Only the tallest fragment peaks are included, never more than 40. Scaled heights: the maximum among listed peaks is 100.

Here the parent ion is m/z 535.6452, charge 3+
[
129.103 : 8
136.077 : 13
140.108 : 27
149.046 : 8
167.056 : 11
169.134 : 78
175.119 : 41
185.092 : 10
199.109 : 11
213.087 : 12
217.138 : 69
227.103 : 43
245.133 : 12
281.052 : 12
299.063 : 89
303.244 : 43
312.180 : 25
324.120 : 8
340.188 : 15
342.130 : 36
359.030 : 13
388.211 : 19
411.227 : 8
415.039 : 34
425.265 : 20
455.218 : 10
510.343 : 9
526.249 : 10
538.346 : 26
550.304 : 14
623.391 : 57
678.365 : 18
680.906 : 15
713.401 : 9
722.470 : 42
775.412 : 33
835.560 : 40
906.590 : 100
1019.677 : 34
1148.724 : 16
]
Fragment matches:
- 175.119: y1
- 185.092: internal DP-CO
- 199.109: internal PE-CO
- 213.087: internal DP
- 217.138: a2
- 227.103: internal PE
- 245.133: b2
- 312.180: y2
- 324.120: internal DPE-H2O
- 340.188: internal PEI
- 342.130: internal DPE
- 411.227: internal PEIA
- 425.265: y3
- 455.218: internal DPEI
- 510.343: y8^2+
- 538.346: y4
- 623.391: y10^2+
- 680.906: y11^2+
- 722.470: y5
- 835.560: y6
- 906.590: y7
- 1019.677: y8
- 1148.724: y9
Putative peptide: IMDPEIALK[Propionyl]ILHR
Confidence in the match: 0.90
PTMs: propionylation on K9
Molecular formula: C73H125N19O19S
Theoretical neutral mass: 1603.9120 Da
Bonds covered: 11 of 12

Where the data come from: The sample was prepared from Homo sapiens. Sample details: strain: U2OS; material: cells (histone gel bands from total extract). Enzymatic digestion was performed using trypsin. Fragmentation was carried out by HCD, with Q Exactive HF as the instrument.